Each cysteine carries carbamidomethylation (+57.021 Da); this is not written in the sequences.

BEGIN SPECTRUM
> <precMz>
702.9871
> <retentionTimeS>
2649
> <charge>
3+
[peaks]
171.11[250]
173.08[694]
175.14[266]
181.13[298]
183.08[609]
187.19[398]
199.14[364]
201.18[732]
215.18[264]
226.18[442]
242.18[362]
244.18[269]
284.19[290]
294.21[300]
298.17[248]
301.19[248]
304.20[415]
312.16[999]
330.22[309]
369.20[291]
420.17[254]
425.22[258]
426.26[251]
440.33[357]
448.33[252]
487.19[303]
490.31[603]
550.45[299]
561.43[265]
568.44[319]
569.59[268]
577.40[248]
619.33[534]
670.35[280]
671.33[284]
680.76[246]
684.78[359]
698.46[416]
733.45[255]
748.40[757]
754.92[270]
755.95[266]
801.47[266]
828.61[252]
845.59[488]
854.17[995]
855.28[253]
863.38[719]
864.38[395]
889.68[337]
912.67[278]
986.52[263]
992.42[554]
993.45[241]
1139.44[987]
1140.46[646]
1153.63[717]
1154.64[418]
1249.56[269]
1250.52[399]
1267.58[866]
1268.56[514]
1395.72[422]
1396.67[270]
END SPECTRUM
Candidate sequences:
- EAEAPTLKQFEDEEGEER, 0.99
Mass error: +0.3 ppm; Explained intensity: 54%; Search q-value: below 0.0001; Protein match: Apoptotic chromatin condensation inducer in the nucleus (Acin1, Q9JIX8); Taxon: Mus musculus; Residues the ladder does not order: E1-A2, P5-T6, G15-E16
Identified fragments: a2 = 173.08, y1 = 175.14, b2 = 201.18, y2 = 304.20, b3-H2O = 312.16, b3 = 330.22, y4 = 490.31, y9-H2O^2+ = 561.43, y5 = 619.33, b12-H2O^2+ = 671.33, b12^2+ = 680.76, y11^2+ = 698.46, y6 = 748.40, y12^2+ = 754.92, y14^2+ = 854.17, y7 = 863.38, y7 13C = 864.38, y15^2+ = 889.68, y8 = 992.42, y8 13C = 993.45, y9 = 1139.44, y9 13C = 1140.46, y10-H2O = 1249.56, y10 = 1267.58, y10 13C = 1268.56, y11 = 1395.72, y11 13C = 1396.67

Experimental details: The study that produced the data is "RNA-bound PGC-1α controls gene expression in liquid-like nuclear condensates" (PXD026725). The sample is from Mus musculus. The study asks how the C-terminal domain of the transcriptional coactivator PGC-1α binds RNA and assembles protein complexes in muscle cells. Recombinant His-tagged PGC-1α CTD was used to pull down interacting proteins from C2C12 myotube nuclear extracts, with or without RNase treatment, against no-bait controls; TMT proteomics was also performed. Cleavage enzyme: trypsin. Fragment tolerance: 0.5 m/z.